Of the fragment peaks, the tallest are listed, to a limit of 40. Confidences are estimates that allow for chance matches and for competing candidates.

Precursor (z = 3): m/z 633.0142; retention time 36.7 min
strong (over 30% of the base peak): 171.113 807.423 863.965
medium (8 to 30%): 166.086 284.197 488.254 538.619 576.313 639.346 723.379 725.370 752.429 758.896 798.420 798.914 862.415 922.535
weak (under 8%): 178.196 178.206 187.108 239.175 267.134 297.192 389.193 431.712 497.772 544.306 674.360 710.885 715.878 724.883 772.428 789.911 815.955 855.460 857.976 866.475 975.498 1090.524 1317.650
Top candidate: AVLPAKNIDLHRSQSTF (very strong, 99%)
Mods: none
Monoisotopic mass: 1896.0217 Da
Precursor mass error: -0.5 ppm
Share of listed intensity explained: 81%
Source protein: Uncharacterized protein (LOC112281237, A0A7I4DNE2)
Organism: Physcomitrium patens
Marked peaks:
166.086,y1
171.113,b2
267.134,y2
284.197,b3
297.192,PAK internal
431.712,y7++
488.254,y8++
538.619,y14+++
576.313,y15+++
639.346,PAKNID internal
723.379,y12++
758.896,y13++
798.420,y14-H2O++
798.914,y14-NH3++
807.423,y14++
815.955,b15++
855.460,y15-NH3++
862.415,y7
863.965,y15++
866.475,b16++
922.535,b9
975.498,y8
1090.524,y9
1317.650,y11

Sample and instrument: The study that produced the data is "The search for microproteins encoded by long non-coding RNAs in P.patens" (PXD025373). Species of origin: Physcomitrium patens. Conditions of this sample: material: gametophore; extract: endogenous peptides. Undigested sample; no protease applied. Tandem mass spectra were obtained on Q Exactive HF by means of HCD fragmentation.